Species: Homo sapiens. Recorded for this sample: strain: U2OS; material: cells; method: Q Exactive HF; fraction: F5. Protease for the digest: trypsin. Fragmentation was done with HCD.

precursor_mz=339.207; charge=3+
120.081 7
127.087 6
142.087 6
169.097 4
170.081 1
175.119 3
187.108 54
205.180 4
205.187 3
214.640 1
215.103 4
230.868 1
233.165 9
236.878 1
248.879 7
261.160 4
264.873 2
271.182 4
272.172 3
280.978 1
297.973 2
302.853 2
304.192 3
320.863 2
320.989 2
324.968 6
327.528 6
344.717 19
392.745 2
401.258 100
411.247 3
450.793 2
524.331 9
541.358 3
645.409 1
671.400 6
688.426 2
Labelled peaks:
175.12  y1+
272.17  y2+
214.64  y3++
541.36  y4+
271.18  y4++
688.43  y5+
344.72  y5++
401.26  y6++
450.79  y7++
215.10  b2+
411.25  y3-NH3+
524.33  y4-NH3+
671.40  y5-NH3+
392.75  y6-NH3++
187.11  a2+
233.17  int LF-CO
261.16  int LF
120.08  F immonium
Peptide: DVLFIRPR (prob. 0.99)
Theoretical neutral mass: 1014.5974 Da
Explained intensity: 79%
Backbone bonds with an ion: 7 of 7
Species: Homo sapiens
Observed mass: 1014.599 Da